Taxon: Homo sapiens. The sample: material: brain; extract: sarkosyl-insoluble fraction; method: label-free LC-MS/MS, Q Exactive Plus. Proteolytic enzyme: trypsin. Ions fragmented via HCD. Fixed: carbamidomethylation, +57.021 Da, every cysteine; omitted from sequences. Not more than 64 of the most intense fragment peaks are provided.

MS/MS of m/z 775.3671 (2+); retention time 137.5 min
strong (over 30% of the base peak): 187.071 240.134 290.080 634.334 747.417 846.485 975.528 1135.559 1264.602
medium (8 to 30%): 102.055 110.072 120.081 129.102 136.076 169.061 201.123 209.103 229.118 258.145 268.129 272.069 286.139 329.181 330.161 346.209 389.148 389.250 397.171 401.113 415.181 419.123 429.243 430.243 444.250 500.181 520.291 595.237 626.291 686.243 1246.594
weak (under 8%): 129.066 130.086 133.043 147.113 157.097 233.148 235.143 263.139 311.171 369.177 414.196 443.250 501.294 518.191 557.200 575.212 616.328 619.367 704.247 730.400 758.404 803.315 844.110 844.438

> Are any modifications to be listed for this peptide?
No modifications to list.

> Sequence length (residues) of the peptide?
13 amino acid residues.

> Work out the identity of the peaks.
233.15 y2 +TI | 389.25 y3 +R | 520.29 y4 +M | 634.33 y5 +N | 747.42 y6 +I | 846.49 y7 +V | 975.53 y8 +E | 1135.56 y9 +C | 1264.60 y10 +E | 187.07 b2 +EG | 286.14 b3 +V | 415.18 b4 +E | 575.21 b5 +C | 616.33 y5-18 | 1246.59 y10-18 | 169.06 b2-18 | 268.13 b3-18 | 397.17 b4-18 | 557.20 b5-18 | 686.24 b6-18 | 102.06 a1 | 258.15 a3 | 129.10 internal-GV-28 | 157.10 internal-GV | 201.12 internal-VE-28 | 229.12 internal-VE | 272.07 internal-EC-18 | 290.08 internal-EC | 389.15 internal-VEC | 401.11 internal-ECE-18 | 419.12 internal-ECE | 518.19 internal-VECE | 133.04 immonium C(cam)

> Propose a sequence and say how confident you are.
1) EGVECEVINMRTI 99%

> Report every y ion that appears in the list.
y2, y3, y4, y5, y6, y7, y8, y9 and y10.

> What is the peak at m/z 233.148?
Assignment for m/z 233.148: y2, i.e. the last 2 residues (TI), charge 1+.